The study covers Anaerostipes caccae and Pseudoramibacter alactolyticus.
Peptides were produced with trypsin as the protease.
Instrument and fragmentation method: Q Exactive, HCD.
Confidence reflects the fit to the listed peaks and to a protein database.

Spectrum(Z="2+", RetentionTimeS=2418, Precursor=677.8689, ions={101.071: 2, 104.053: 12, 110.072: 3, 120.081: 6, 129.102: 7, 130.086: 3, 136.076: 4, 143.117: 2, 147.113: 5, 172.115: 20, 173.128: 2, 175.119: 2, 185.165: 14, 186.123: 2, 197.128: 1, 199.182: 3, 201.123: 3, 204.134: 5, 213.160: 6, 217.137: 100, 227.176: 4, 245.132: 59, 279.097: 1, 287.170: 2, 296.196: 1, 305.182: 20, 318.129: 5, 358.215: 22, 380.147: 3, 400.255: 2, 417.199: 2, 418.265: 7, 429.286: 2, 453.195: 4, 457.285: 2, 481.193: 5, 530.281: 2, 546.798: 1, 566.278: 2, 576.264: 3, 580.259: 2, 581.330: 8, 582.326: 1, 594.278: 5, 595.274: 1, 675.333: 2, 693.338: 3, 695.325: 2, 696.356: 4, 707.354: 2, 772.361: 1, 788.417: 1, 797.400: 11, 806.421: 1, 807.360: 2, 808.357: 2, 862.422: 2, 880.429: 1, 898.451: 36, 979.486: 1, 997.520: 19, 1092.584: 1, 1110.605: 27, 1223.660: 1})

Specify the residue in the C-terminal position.
Lysine (K)

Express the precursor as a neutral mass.
It is 1353.723 Da, since (m/z − 1.00728) × 2 gives that value.

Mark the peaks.
147.11 y1
204.13 y2
305.18 y3
418.27 y4
581.33 y5
696.36 y6
797.40 y7
898.45 y8
997.52 y9
1110.61 y10
245.13 b2
358.22 b3
457.29 b4
129.10 y1-H2O
130.09 y1-NH3
186.12 y2-H2O
287.17 y3-H2O
400.26 y4-H2O
1092.58 y10-H2O
546.80 y10-H2O²⁺
217.14 a2
429.29 a4
173.13 int VT-CO
185.17 int LV-CO
199.18 int IL-CO
201.12 int VT
213.16 int LV
227.18 int IL
279.10 int DY
318.13 int TTD
380.15 int TDY
417.20 int VTTD
481.19 int TTDY
104.05 imm(M)
136.08 imm(Y)

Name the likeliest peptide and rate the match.
MILVTTDYITGK (prob. 99%)

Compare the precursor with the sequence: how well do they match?
The calculated value is m/z 677.8680, and the resulting error is +1.4 ppm.